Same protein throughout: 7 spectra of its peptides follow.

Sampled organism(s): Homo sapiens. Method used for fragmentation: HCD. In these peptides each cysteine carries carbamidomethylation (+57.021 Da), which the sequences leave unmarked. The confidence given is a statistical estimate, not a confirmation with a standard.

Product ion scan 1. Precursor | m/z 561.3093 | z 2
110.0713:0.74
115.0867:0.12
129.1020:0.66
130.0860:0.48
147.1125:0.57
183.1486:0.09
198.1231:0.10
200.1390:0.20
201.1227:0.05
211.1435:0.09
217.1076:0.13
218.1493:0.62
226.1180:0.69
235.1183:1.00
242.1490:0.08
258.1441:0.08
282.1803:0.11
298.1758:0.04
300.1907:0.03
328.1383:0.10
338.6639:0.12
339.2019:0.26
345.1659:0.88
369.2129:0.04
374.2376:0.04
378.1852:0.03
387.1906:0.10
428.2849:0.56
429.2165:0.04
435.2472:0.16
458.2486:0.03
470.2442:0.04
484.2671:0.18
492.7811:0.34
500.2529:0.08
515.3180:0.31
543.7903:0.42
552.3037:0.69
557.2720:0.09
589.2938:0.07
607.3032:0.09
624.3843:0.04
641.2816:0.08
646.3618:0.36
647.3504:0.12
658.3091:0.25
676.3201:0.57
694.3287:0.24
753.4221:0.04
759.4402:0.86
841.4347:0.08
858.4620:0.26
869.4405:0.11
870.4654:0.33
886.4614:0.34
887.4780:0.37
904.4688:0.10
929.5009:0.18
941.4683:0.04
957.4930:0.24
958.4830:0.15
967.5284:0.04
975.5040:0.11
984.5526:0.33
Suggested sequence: HPQIMSPLAK, probability 99%
Peak assignments:
* 110.07 = Imm-H
* 129.10 = y1-H2O
* 130.09 = y1-NH3
* 147.11 = y1
* 183.15 = internal-PL-CO
* 198.12 = internal-PQ-CO
* 200.14 = y2-H2O
* 201.12 = y2-NH3
* 211.14 = internal-PL
* 217.11 = b2-H2O
* 218.15 = y2
* 226.12 = internal-PQ
* 235.12 = b2
* 242.15 = internal-QI
* 282.18 = internal-PLA
* 298.18 = internal-SPL
* 338.66 = b6-H2O++
* 339.20 = internal-PQI
* 345.17 = b3-H2O
* 369.21 = internal-SPLA
* 387.19 = b7-H2O++
* 428.28 = y4
* 429.22 = internal-IMSP
* 435.25 = y8-H2O++
* 458.25 = b4-H2O
* 470.24 = internal-PQIM
* 484.27 = y9-NH3++
* 492.78 = y9++
* 515.32 = y5
* 552.30 = parent-H2O++
* 557.27 = internal-PQIMS
* 589.29 = b5-H2O
* 607.30 = b5
* 646.36 = y6
* 676.32 = b6-H2O
* 694.33 = b6
* 759.44 = y7
* 870.47 = y8-NH3
* 886.46 = b8-H2O
* 904.47 = b8
* 957.49 = b9-H2O
* 958.48 = b9-NH3
* 967.53 = y9-NH3
* 975.50 = b9
* 984.55 = y9

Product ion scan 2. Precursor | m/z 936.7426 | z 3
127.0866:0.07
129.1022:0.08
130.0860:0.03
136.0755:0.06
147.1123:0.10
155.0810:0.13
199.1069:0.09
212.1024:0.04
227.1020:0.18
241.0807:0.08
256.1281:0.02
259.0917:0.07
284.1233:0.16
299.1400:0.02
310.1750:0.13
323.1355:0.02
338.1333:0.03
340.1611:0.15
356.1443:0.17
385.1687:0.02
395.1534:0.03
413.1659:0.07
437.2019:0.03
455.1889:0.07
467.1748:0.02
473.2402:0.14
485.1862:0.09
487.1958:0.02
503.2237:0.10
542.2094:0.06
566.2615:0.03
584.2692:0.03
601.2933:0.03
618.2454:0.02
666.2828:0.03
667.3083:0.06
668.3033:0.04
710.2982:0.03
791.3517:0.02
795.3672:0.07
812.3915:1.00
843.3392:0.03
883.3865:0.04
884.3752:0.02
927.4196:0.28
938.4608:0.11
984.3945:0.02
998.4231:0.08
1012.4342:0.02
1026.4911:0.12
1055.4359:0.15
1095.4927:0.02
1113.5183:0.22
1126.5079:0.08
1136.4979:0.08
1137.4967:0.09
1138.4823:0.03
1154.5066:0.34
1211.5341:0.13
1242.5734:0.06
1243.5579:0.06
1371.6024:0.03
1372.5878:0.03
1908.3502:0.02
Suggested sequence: AAATNHTTDN[+0.9840]GVGPEEESVDPNQYYK, probability 95%
Peak assignments:
* 127.09 = internal-GP-CO
* 129.10 = y1-H2O
* 130.09 = y1-NH3
* 136.08 = Imm-Y
* 147.11 = y1
* 155.08 = internal-GP
* 199.11 = internal-PE-CO
* 212.10 = internal-PN
* 227.10 = internal-PE
* 241.08 = internal-EE-H2O
* 259.09 = internal-EE
* 284.12 = internal-GPE
* 310.18 = y2
* 338.13 = internal-PEE-H2O
* 340.16 = internal-HTT
* 356.14 = internal-PEE
* 413.17 = internal-GPEE
* 455.19 = internal-QYY
* 473.24 = y3
* 485.19 = internal-PEEE
* 503.22 = internal-PNQY
* 566.26 = b6
* 584.27 = y4-NH3
* 601.29 = y4
* 666.28 = internal-PNQYY
* 667.31 = b7
* 710.30 = b15-H2O++
* 795.37 = y6-NH3
* 812.39 = y6
* 883.39 = b9
* 927.42 = y7
* 998.42 = b10
* 1012.43 = y18-NH3++
* 1026.49 = y8
* 1055.44 = b11
* 1095.49 = y9-H2O
* 1113.52 = y9
* 1126.51 = a12
* 1136.50 = b12-H2O
* 1137.50 = b12-H2O isotope
* 1154.51 = b12
* 1211.53 = b13
* 1242.57 = y10
* 1371.60 = y11

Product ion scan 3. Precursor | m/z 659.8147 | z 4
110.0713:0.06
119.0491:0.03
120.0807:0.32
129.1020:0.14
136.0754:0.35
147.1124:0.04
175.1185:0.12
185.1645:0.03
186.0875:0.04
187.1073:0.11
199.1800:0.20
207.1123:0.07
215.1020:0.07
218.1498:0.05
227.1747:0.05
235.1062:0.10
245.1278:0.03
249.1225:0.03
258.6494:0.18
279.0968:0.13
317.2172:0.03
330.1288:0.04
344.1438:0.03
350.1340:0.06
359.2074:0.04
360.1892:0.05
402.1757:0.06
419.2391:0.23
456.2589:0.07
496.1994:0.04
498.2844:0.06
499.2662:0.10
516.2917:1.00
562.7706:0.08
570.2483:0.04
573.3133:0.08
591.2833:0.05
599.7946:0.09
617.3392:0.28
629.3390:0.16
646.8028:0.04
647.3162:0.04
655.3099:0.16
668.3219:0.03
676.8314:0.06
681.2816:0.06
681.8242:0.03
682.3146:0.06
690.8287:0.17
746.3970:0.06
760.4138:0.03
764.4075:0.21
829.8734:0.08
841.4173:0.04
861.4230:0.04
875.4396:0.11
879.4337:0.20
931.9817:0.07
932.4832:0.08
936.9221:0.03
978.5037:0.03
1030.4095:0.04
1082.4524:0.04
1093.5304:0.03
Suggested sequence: KVTYHPDGPEGQAYDVDFTPPFR, probability 99%
Peak assignments:
* 110.07 = Imm-H
* 120.08 = Imm-F
* 136.08 = Imm-Y
* 175.12 = y1
* 186.09 = internal-GQ
* 187.11 = internal-DV-CO
* 207.11 = internal-AY-CO
* 215.10 = internal-DV
* 235.11 = internal-AY
* 245.13 = internal-PF
* 249.12 = internal-FT
* 258.65 = y4++
* 279.10 = internal-YD
* 330.13 = internal-DVD
* 350.13 = internal-AYD
* 402.18 = internal-TYH
* 419.24 = y3
* 496.20 = internal-PDGPE
* 498.28 = y4-H2O
* 499.27 = y4-NH3
* 516.29 = y4
* 562.77 = b10++
* 591.28 = b11++
* 617.34 = y5
* 629.34 = b5
* 646.80 = b12-NH3++
* 655.31 = b12++
* 681.82 = b13-H2O++
* 682.31 = b13-NH3++
* 690.83 = b13++
* 746.40 = y6-H2O
* 764.41 = y6
* 829.87 = b15++
* 841.42 = b7
* 861.42 = y7-H2O
* 879.43 = y7
* 936.92 = b17++
* 978.50 = y8
* 1093.53 = y9

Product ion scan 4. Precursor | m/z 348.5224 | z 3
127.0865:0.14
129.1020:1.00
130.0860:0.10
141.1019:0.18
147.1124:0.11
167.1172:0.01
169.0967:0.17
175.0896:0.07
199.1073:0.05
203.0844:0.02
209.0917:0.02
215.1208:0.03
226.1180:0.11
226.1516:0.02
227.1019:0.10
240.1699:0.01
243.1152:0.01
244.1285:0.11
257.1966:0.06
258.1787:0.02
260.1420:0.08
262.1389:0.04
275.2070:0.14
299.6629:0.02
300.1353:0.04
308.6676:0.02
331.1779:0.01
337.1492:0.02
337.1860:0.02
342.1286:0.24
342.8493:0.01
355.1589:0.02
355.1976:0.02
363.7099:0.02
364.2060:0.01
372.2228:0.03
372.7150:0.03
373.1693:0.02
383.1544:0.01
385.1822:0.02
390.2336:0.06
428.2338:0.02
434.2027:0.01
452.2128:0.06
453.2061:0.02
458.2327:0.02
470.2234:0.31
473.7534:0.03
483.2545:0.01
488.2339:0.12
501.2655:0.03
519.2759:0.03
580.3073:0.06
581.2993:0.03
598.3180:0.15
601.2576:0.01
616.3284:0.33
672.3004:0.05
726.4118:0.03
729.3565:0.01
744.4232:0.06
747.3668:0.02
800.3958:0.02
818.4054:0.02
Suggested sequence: PAMKPEDKK, probability 99%
Peak assignments:
* 129.10 = y1-H2O
* 130.09 = y1-NH3
* 141.10 = a2
* 147.11 = y1
* 169.10 = b2
* 257.20 = y2-H2O
* 258.18 = y2-NH3
* 260.14 = y4++
* 275.21 = y2
* 299.66 = y5-H2O++
* 300.14 = b3
* 308.67 = y5++
* 331.18 = internal-AMK
* 337.19 = internal-KPE-H2O
* 342.13 = internal-PED
* 342.85 = parent-NH3+++
* 355.16 = internal-EDK-H2O
* 355.20 = internal-KPE
* 363.71 = y6-H2O++
* 364.21 = y6-NH3++
* 372.22 = y3-H2O
* 372.72 = y6++
* 373.17 = internal-EDK
* 385.18 = b7++
* 390.23 = y3
* 428.23 = b4
* 470.22 = internal-KPED
* 473.75 = y8++
* 501.27 = y4-H2O
* 519.28 = y4
* 598.32 = y5-H2O
* 616.33 = y5
* 726.41 = y6-H2O
* 744.42 = y6

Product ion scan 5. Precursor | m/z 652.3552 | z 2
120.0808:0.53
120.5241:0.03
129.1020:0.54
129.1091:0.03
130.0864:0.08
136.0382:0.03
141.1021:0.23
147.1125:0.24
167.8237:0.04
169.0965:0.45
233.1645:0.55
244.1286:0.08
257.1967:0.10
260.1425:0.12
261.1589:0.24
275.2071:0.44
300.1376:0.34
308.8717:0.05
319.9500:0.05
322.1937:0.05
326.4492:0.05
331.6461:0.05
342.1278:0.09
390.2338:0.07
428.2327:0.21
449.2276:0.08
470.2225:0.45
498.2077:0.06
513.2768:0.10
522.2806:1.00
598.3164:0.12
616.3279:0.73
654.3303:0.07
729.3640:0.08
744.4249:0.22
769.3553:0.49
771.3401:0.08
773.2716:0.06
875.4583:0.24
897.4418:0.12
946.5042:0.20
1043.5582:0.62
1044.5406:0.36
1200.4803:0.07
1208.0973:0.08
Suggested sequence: LFPAMKPEDKK, probability 99%
Peak assignments:
* 120.08 = Imm-F
* 129.10 = y1-H2O
* 130.09 = y1-NH3
* 141.10 = internal-PA-CO
* 147.11 = y1
* 169.10 = internal-PA
* 233.16 = a2
* 244.13 = internal-DK
* 257.20 = y2-H2O
* 260.14 = internal-MK
* 261.16 = b2
* 275.21 = y2
* 300.14 = internal-PAM
* 342.13 = internal-PED
* 390.23 = y3
* 428.23 = internal-PAMK
* 449.23 = b8-NH3++
* 470.22 = internal-KPED
* 513.28 = y9-H2O++
* 522.28 = y9++
* 598.32 = y5-H2O
* 616.33 = y5
* 654.33 = internal-PAMKPE
* 744.42 = y6
* 875.46 = y7
* 946.50 = y8
* 1043.56 = y9

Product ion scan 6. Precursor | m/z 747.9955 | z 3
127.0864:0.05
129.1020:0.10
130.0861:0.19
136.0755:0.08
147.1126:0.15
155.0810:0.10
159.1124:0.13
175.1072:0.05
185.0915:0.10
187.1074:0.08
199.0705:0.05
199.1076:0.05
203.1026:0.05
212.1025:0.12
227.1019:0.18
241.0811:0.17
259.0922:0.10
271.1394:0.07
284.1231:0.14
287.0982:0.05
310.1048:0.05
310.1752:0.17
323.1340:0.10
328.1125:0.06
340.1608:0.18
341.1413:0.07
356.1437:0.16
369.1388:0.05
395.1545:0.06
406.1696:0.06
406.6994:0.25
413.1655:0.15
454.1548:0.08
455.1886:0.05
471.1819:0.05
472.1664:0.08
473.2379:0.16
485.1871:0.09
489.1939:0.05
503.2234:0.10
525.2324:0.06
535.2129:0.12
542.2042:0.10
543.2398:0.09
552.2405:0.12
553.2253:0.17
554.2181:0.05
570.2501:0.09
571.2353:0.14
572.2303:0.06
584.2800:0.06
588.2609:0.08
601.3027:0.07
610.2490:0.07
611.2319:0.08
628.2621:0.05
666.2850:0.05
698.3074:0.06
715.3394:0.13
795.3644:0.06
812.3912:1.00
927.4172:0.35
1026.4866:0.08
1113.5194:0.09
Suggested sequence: TTDNGVGPEEESVDPNQYYK, probability 99%
Peak assignments:
* 127.09 = internal-GP-CO
* 129.10 = y1-H2O
* 130.09 = y1-NH3
* 136.08 = Imm-Y
* 147.11 = y1
* 155.08 = internal-GP
* 159.11 = internal-SV-CO
* 175.11 = a2
* 185.09 = b2-H2O
* 187.11 = internal-SV
* 199.11 = internal-PE-CO
* 203.10 = b2
* 212.10 = internal-PN
* 227.10 = internal-PE
* 241.08 = internal-EE-H2O
* 259.09 = internal-EE
* 271.14 = internal-NGV
* 284.12 = internal-GPE
* 287.10 = internal-DNG
* 310.18 = y2
* 340.16 = internal-PNQ
* 356.14 = internal-PEE
* 406.17 = internal-NQY
* 406.70 = y6++
* 413.17 = internal-GPEE
* 455.19 = internal-QYY
* 471.18 = b5-H2O
* 472.17 = b5-NH3
* 473.24 = y3
* 485.19 = internal-PEEE
* 489.19 = b5
* 503.22 = internal-PNQY
* 570.25 = b6-H2O
* 571.24 = b6-NH3
* 588.26 = b6
* 601.30 = y4
* 628.26 = b7-NH3
* 666.29 = internal-PNQYY
* 698.31 = y5-NH3
* 715.34 = y5
* 795.36 = y6-NH3
* 812.39 = y6
* 927.42 = y7
* 1026.49 = y8
* 1113.52 = y9

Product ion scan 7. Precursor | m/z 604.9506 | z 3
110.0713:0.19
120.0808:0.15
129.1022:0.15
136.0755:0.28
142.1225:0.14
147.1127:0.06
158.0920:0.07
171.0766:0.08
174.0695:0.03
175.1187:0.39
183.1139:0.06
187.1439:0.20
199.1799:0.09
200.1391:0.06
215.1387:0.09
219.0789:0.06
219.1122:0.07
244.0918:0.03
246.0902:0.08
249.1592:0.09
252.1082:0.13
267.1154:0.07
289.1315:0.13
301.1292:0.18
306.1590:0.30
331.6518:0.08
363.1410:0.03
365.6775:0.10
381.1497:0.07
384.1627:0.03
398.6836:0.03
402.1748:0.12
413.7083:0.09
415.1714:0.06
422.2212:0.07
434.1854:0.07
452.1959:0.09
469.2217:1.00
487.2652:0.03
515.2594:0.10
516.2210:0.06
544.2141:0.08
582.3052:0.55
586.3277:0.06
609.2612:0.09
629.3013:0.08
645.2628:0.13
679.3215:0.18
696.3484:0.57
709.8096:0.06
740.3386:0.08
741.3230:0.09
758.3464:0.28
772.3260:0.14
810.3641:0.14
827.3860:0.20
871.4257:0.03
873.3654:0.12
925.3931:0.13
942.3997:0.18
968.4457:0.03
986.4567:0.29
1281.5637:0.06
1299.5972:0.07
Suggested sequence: ITYHNELDMNLYMR, probability 99%
Peak assignments:
* 110.07 = Imm-H
* 136.08 = Imm-Y
* 158.09 = y1-NH3
* 175.12 = y1
* 187.14 = a2
* 215.14 = b2
* 244.09 = internal-NE
* 246.09 = internal-MN
* 252.11 = internal-HN
* 289.13 = y2-NH3
* 301.13 = internal-YH
* 306.16 = y2
* 363.14 = internal-HNE-H2O
* 381.15 = internal-HNE
* 384.16 = internal-TYH-H2O
* 402.17 = internal-TYH
* 415.17 = internal-YHN
* 452.20 = y3-NH3
* 469.22 = y3
* 487.27 = a4
* 515.26 = b4
* 516.22 = internal-TYHN
* 544.21 = internal-YHNE
* 582.31 = y4
* 629.30 = b5
* 679.32 = y5-NH3
* 696.35 = y5
* 709.81 = y11-NH3++
* 740.34 = b6-H2O
* 741.32 = b6-NH3
* 758.35 = b6
* 810.36 = y6-NH3
* 827.39 = y6
* 871.43 = b7
* 925.39 = y7-NH3
* 968.45 = b8-H2O
* 986.46 = b8
* 1281.56 = y10-NH3

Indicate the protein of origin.
Lysine--tRNA ligase (KARS1, Q15046).

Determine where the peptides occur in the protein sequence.
AAATNHTTDNGVGPEEESVDPNQYYK (53-78), TTDNGVGPEEESVDPNQYYK (59-78), ITYHNELDMNLYMR (284-297), KVTYHPDGPEGQAYDVDFTPPFR (370-392), HPQIMSPLAK (465-474), LFPAMKPEDKK (569-579), PAMKPEDKK (571-579).

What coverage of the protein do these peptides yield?
Sequence coverage is 14% (84 of 597 residues).